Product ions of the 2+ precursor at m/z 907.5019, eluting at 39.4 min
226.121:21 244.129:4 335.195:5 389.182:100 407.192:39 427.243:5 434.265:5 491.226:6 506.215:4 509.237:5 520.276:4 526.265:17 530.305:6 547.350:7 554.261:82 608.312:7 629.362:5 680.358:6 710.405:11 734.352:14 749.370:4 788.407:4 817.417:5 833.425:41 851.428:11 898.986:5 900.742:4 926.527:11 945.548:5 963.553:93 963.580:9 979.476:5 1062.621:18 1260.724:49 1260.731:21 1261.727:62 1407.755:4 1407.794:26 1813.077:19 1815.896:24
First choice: [Carbamidomethyl]-VSYFPTVPGVYIVSTK, more likely than not, 75%
Ion assignments: b3-H2O = 389.182; y9 = 963.553; b4 = 554.261; y12 iso1 = 1261.727; y12 = 1260.724; b7-H2O = 833.425; b3 = 407.192; y13 = 1407.794; b2-H2O = 226.121; y10 = 1062.621; a4 = 526.265; b6-H2O = 734.352; y6 = 710.405; b7 = 851.428; y5 = 547.350; y4 = 434.265; YFPT internal = 509.237; y3 = 335.195; y9-H2O = 945.548; precursor-NH3 2+ = 898.986; b2 = 244.129

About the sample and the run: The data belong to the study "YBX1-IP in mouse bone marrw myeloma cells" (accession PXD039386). The specimen is from Mus musculus. Experimental condition: material: bone marrow myeloma cells; treatment: immunoprecipitation with anti-YBX1 antibody; extract: YBX1 immunoprecipitate, in-gel trypsin digest. Protease: trypsin. MS2 spectra: CID, acquired on Q Exactive HF.